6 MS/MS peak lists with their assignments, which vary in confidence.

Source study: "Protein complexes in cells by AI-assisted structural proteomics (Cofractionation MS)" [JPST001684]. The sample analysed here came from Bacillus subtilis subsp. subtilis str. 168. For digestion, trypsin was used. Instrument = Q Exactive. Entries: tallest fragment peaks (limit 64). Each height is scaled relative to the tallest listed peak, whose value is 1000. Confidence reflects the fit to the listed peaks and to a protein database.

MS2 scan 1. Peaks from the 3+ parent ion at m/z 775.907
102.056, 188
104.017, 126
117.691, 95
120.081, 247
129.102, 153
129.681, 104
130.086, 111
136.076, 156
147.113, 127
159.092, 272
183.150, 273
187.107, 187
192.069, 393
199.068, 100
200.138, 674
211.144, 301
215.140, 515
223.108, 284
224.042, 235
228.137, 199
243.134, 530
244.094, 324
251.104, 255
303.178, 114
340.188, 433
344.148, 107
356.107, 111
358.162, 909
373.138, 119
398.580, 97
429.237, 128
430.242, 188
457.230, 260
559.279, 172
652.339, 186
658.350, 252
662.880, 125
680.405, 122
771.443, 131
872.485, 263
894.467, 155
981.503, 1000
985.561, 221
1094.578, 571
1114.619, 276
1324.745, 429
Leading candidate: no peptide assigned

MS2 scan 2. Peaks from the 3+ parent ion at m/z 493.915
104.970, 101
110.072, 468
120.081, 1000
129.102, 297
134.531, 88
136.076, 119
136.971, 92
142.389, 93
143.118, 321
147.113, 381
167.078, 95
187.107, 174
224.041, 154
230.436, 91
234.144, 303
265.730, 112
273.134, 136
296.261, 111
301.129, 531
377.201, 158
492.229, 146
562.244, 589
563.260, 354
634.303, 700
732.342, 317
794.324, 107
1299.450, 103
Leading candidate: no reliable match

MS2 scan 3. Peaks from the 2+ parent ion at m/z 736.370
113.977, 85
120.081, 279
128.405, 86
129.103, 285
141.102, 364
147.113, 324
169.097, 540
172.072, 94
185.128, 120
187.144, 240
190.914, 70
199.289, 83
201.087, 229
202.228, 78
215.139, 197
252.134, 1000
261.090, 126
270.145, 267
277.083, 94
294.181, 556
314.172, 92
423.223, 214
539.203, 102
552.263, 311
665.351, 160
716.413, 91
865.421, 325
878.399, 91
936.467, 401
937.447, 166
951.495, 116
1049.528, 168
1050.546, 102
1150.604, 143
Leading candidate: no confident match

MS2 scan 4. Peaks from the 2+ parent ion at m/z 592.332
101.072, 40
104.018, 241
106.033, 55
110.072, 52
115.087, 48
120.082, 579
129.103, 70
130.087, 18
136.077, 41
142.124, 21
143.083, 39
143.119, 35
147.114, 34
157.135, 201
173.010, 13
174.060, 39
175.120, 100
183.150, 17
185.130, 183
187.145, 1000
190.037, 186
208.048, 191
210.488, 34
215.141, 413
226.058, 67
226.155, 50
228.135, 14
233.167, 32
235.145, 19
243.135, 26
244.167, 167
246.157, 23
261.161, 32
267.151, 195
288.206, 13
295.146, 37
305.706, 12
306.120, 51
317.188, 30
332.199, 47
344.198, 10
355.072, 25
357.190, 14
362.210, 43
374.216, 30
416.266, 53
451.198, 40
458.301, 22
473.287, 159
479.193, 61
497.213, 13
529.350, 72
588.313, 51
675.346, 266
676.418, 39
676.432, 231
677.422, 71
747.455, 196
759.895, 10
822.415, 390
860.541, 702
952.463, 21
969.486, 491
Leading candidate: none found

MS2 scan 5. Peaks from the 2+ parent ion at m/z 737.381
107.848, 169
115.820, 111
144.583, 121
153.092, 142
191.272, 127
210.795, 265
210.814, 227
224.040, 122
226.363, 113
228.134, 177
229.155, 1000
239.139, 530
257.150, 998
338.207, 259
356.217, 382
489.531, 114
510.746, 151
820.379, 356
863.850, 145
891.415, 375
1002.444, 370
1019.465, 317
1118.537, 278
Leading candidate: unknown

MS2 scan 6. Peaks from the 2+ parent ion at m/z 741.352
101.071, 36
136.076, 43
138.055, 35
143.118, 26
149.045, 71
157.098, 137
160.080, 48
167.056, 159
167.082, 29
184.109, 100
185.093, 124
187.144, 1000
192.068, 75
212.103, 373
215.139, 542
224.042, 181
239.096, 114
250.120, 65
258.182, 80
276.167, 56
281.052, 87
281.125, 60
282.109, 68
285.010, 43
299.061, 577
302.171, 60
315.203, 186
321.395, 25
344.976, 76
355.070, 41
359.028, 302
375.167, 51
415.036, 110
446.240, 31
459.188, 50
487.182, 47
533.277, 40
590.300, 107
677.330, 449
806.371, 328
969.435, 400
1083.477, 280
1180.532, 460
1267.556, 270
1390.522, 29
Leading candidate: not identified